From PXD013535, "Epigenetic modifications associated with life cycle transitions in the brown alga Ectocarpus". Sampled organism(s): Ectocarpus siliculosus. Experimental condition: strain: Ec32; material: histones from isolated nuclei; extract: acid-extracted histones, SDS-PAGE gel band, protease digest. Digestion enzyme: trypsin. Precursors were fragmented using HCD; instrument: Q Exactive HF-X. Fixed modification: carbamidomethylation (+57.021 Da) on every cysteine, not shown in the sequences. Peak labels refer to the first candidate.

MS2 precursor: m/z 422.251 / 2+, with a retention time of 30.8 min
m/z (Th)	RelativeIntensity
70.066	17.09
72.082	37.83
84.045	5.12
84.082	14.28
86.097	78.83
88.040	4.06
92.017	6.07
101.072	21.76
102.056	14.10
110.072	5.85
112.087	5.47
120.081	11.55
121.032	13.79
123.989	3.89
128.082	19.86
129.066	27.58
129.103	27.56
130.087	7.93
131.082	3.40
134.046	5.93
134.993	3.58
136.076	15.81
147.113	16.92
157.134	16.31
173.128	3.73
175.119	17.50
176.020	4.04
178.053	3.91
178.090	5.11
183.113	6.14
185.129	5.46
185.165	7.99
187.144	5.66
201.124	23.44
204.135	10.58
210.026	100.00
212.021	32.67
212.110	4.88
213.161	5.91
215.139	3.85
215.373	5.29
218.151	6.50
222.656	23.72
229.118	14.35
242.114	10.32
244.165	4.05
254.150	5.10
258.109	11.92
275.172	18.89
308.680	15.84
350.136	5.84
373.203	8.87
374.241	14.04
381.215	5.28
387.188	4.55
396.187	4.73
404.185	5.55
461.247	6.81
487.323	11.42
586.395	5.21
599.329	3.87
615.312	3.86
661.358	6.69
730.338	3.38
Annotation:
147.113 → y1
204.135 → y2
275.172 → y3
374.241 → y4
487.323 → y5
244.165 → y5^2+
586.395 → y6
129.066 → b2
258.109 → b3
129.103 → y1-H2O
130.087 → y1-NH3
101.072 → a2
72.082 → imm. V
84.045 → imm. E-H2O
84.082 → imm. K-NH3
86.097 → imm. L/I
102.056 → imm. E
Best hit: GAEVIVAGK [confident, 99%]
PTMs: none
Molecular formula: C37H66N10O12
Calculated mass: 842.4862 Da
Matched intensity: 39%
Backbone bonds with an ion: 7 of 8
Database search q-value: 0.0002
Source protein: 40S ribosomal protein S3 (Esi_0073_0071, D7G6B0)
Residues: 129-137
Taxon: Ectocarpus siliculosus